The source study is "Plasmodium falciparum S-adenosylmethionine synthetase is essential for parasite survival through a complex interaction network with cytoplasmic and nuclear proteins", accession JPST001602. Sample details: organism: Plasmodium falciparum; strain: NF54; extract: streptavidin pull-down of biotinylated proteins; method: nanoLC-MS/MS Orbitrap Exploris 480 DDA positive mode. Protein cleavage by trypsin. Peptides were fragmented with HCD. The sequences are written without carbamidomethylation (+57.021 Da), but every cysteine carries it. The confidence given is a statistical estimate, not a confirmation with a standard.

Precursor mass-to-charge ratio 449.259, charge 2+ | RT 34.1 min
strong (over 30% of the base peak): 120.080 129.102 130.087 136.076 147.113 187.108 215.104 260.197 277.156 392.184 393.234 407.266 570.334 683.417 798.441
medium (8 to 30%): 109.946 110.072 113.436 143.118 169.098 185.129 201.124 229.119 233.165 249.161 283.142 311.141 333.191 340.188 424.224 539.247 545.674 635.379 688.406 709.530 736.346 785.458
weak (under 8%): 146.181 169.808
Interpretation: VDLYFLK, 99%
Modified residues: none
Elemental formula: C45H68N8O11
Calculated mass: 896.5008 Da
Matched intensity: 77%
Backbone bonds with an ion: 6 of 6
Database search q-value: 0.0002
Neutral mass: 896.503 Da
Annotated peaks:
* 120.080 = imm(F)
* 129.102 = y1-H2O
* 130.087 = y1-NH3
* 136.076 = imm(Y)
* 147.113 = y1
* 187.108 = a2
* 201.124 = int. DL-CO
* 215.104 = b2
* 229.119 = int. DL
* 260.197 = y2
* 277.156 = y4-NH3²⁺
* 283.142 = int. YF-CO
* 311.141 = int. YF
* 392.184 = int. DLY
* 407.266 = y3
* 424.224 = int. LYF
* 539.247 = int. DLYF
* 570.334 = y4
* 683.417 = y5
* 798.441 = y6